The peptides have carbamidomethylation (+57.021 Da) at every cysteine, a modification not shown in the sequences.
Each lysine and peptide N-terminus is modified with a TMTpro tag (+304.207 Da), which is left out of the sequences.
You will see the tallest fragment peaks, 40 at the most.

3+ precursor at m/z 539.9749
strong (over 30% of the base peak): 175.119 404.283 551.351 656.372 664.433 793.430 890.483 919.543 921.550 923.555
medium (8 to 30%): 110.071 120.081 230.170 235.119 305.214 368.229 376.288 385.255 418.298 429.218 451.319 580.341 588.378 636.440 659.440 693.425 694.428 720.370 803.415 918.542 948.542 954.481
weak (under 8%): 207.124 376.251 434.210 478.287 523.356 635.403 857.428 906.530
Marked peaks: y1 +R (175.12), y6 (720.37), y7 +H (857.43), y7++ (429.22), y8 +P (954.48), b1 +V (404.28), b2 +F (551.35), b3 +I (664.43), b6++ +PHG (478.29), y6-CH4SO (656.37), y7-CH4SO (793.43), y8-CH4SO (890.48), a1 (376.29), a2 (523.36), a3 (636.44), Imm-H (110.07), Imm-F (120.08), whole tag (305.21)
Possible sequences:
1. VFIPHGLIM(+15.99)DR, firm
Modifications: oxidation on M9; Theoretical neutral mass: 1616.9033 Da; Precursor error: -0.3 ppm; Source protein: Hypoxanthine-guanine phosphoribosyltransferase (Hprt1, P00493); Position in protein: 35-45; Neutral mass: 1616.903 Da; Order not fixed by the main ion series: L7-D10

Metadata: Species sampled: Mus musculus. Sample conditions: material: chondrocytes; extract: total protein (unenriched); fraction: 05. Digestion: trypsin. These spectra were measured on Orbitrap Fusion Lumos.